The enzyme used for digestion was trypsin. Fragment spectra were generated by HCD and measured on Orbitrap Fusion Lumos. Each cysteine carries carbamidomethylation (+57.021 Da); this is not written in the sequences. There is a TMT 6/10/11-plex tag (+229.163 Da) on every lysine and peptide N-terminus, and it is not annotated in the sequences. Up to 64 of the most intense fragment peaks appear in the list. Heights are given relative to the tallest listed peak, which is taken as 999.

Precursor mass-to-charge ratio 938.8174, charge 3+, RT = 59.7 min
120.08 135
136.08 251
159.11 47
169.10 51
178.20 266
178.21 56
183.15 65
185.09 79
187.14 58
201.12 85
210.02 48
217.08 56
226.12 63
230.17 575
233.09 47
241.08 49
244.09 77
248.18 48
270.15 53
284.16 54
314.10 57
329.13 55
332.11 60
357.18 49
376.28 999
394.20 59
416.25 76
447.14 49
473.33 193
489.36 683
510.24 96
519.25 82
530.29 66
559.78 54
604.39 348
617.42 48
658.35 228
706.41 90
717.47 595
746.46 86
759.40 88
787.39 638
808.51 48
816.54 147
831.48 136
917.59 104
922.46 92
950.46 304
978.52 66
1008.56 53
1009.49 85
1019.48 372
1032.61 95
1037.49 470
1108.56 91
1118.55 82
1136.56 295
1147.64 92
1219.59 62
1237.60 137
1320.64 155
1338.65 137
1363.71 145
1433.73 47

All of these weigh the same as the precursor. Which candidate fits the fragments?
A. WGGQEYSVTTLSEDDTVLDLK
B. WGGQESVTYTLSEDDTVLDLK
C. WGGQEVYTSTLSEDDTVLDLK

Best fit: A

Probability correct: 0.99
Annotated peaks: 136.08 (Y immonium) | 201.12 (internal VT) | 217.08 (internal SE) | 230.17 (cleaved tag) | 314.10 (internal SED-H2O) | 332.11 (internal SED) | 376.28 (y1) | 416.25 (b1) | 447.14 (internal SEDD) | 489.36 (y2) | 530.29 (b3) | 604.39 (y3) | 658.35 (b4) | 717.47 (y4) | 759.40 (a5) | 787.39 (b5) | 816.54 (y5) | 917.59 (y6) | 922.46 (a6) | 950.46 (b6) | 1009.49 (a7) | 1019.48 (b7-H2O) | 1032.61 (y7) | 1037.49 (b7) | 1108.56 (a8) | 1118.55 (b8-H2O) | 1136.56 (b8) | 1147.64 (y8) | 1219.59 (b9-H2O) | 1237.60 (b9) | 1320.64 (b10-H2O) | 1338.65 (b10) | 1363.71 (y10) | 1433.73 (b11-H2O)